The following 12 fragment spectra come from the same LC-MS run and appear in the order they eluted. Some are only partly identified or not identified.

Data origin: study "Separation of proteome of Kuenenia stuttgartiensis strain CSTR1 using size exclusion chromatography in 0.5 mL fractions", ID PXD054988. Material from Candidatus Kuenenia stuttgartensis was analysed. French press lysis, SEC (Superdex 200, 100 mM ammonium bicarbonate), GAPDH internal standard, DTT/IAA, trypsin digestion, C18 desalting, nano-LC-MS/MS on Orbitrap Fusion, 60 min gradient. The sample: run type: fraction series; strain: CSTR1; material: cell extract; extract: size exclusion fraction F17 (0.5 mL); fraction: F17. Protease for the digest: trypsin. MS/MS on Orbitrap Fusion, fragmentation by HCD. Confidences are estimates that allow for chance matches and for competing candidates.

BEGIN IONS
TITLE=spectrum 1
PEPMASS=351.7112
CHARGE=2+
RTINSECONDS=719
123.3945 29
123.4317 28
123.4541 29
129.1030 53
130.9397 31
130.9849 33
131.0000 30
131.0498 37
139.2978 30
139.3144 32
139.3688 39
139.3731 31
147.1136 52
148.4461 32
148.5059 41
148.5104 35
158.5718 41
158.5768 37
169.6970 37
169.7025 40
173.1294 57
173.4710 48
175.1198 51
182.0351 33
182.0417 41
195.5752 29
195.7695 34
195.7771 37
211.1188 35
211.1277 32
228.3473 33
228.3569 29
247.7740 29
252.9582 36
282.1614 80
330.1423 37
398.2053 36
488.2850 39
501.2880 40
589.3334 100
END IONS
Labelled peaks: none made
First choice: unidentified
Observed mass: 701.408 Da

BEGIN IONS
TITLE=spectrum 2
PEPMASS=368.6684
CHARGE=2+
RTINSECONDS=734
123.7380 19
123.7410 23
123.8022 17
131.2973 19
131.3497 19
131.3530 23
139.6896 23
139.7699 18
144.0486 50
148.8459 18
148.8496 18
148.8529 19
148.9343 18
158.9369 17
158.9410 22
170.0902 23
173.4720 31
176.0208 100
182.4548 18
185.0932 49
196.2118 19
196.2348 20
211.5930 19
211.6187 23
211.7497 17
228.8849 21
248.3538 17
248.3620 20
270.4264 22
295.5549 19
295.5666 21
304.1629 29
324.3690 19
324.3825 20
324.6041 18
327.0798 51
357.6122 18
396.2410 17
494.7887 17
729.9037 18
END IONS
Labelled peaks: none made
First choice: no reliable match
Observed mass: 735.322 Da

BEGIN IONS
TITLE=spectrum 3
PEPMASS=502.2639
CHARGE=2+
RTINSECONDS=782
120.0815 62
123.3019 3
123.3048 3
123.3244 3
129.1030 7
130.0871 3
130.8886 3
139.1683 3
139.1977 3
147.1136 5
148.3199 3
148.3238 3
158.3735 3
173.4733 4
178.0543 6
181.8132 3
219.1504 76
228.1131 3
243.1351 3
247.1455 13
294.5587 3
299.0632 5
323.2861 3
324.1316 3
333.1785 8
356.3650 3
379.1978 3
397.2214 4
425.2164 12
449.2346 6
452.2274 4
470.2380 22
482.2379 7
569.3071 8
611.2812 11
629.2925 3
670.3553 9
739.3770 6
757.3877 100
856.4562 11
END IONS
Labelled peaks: none made
First choice: not identified
Observed mass: 1002.513 Da

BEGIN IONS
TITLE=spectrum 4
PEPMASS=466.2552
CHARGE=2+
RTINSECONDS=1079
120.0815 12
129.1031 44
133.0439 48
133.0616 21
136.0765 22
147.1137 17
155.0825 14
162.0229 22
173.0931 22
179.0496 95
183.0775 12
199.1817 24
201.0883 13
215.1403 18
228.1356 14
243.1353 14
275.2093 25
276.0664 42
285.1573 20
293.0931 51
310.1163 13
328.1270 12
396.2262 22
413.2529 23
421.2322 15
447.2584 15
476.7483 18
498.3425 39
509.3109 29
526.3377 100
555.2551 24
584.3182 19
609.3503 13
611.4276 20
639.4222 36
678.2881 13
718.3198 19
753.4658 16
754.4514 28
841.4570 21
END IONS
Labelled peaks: none made
First choice: no confident match
Observed mass: 930.496 Da

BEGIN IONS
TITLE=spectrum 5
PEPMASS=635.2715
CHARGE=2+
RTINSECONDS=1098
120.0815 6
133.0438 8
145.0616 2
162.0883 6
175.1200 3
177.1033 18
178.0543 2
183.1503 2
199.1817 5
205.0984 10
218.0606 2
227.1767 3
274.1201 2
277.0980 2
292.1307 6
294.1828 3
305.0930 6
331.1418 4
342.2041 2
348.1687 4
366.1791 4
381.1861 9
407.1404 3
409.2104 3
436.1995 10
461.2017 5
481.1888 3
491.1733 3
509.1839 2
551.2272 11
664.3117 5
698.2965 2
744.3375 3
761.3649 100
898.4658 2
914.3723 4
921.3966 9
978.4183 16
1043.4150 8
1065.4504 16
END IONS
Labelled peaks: none made
First choice: none found
Observed mass: 1268.528 Da

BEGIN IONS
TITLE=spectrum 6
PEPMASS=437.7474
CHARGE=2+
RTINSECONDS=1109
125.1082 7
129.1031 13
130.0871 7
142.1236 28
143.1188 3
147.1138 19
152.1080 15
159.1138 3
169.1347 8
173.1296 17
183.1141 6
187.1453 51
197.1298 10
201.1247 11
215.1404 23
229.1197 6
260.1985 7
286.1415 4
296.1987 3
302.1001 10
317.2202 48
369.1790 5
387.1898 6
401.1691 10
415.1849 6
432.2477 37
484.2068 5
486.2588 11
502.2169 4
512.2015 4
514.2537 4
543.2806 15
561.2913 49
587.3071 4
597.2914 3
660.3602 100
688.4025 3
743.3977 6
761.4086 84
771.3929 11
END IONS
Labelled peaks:
y1 +K	147.1138
y2 +L	260.1985
y3 +G	317.2202
y4 +D	432.2477
y5 +E	561.2913
y6 +V	660.3602
y7 +T	761.4086
b2 +LT	215.1404
y1-18	129.1031
y1-17	130.0871
y5-18	543.2806
y7-18	743.3977
b2-18	197.1298
b3-18	296.1987
b6-18	597.2914
a2	187.1453
int TV-28	173.1296
int TV-18	183.1141
int TV	201.1247
int VE	229.1197
int DGL	286.1415
int EDG	302.1001
int VEDG	401.1691
int EDGL	415.1849
First choice: LTVEDGLK
Match confidence: firm
Modifications: none
Elemental formula: C38H67N9O14
Monoisotopic mass: 873.4807 Da
Precursor error: -0.6 ppm
Observed mass: 873.480 Da
Residues whose order the peaks leave open: none

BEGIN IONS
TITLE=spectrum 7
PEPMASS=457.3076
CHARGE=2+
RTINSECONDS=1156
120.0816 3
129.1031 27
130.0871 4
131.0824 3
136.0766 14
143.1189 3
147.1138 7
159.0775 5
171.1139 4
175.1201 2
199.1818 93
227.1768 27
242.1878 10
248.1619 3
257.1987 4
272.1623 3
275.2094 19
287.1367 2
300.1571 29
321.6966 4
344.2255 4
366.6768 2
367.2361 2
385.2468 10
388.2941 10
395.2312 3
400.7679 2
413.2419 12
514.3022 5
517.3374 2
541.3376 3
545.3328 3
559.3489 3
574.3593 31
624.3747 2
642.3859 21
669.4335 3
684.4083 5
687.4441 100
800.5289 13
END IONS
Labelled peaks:
y1 +K	147.1138
y2 +K	275.2094
y3 +I	388.2941
y4 +E	517.3374
y5 +G	574.3593
y6 +L	687.4441
y6^2	344.2255
y7 +I	800.5289
y7^2	400.7679
b2 +LI	227.1768
y1-18	129.1031
y1-17	130.0871
y2-18	257.1987
y6-18	669.4335
a2	199.1818
int LG-28	143.1189
int LG	171.1139
int IK	242.1878
int LGE	300.1571
int ILGE	413.2419
First choice: LILGEIKK
Match confidence: firm
Modifications: none
Elemental formula: C43H80N10O11
Monoisotopic mass: 912.6008 Da
Precursor error: -0.2 ppm
Observed mass: 912.601 Da
Residues whose order the peaks leave open: none

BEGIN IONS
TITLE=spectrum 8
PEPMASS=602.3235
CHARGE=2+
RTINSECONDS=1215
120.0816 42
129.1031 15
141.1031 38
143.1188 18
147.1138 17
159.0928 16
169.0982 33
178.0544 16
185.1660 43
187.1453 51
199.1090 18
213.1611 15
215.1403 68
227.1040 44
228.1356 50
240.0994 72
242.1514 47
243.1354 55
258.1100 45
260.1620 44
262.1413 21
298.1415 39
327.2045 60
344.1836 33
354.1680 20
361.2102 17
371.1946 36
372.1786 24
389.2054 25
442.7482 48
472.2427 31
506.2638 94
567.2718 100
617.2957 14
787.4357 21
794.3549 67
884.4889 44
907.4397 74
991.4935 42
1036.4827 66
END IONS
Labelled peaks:
y1 +K	147.1138
y9	787.4357
y10 +P	884.4889
y10^2	442.7482
y1-18	129.1031
immonium F	120.0816
First choice: ATFPGGSITGAPK
Match confidence: tentative
Observed mass: 1202.632 Da

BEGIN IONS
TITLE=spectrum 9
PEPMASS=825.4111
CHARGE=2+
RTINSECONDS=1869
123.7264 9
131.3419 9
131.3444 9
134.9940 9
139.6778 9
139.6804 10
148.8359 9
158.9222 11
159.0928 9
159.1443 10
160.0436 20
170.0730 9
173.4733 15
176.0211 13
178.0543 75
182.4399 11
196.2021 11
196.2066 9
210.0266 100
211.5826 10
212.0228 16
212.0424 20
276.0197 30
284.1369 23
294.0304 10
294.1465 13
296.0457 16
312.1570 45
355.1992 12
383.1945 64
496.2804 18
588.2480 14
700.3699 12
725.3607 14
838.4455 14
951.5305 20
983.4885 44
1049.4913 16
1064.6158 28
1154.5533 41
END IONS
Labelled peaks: none made
First choice: unidentified
Observed mass: 1648.808 Da

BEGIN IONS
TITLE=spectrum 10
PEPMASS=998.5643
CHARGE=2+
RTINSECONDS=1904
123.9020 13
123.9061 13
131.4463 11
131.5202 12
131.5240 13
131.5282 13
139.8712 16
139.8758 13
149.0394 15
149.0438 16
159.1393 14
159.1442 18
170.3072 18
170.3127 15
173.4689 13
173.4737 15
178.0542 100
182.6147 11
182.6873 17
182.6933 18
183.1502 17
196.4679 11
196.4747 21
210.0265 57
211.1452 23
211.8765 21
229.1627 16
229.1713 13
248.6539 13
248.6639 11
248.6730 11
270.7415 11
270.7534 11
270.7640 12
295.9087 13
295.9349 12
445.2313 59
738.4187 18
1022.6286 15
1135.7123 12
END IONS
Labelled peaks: none made
First choice: unknown
Observed mass: 1995.114 Da

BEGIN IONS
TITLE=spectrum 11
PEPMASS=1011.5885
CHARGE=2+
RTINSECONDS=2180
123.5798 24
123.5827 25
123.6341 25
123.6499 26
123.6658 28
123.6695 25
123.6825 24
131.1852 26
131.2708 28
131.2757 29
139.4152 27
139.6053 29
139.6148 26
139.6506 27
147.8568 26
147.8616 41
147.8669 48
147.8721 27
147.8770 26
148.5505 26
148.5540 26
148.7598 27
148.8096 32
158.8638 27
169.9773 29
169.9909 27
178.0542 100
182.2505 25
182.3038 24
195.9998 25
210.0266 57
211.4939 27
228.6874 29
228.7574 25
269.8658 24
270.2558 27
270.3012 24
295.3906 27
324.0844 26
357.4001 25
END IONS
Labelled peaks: none made
First choice: no confident match
Observed mass: 2021.162 Da

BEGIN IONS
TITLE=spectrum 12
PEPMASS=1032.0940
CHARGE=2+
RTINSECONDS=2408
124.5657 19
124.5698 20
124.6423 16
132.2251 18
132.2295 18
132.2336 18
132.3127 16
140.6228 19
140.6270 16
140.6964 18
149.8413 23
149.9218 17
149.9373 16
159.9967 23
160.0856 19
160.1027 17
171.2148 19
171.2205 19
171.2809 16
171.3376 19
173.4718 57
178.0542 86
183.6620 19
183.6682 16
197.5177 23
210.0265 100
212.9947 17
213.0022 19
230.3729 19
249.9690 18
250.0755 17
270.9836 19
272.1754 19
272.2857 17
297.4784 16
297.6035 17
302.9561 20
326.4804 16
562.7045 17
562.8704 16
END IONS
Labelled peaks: none made
First choice: unassigned
Observed mass: 2062.173 Da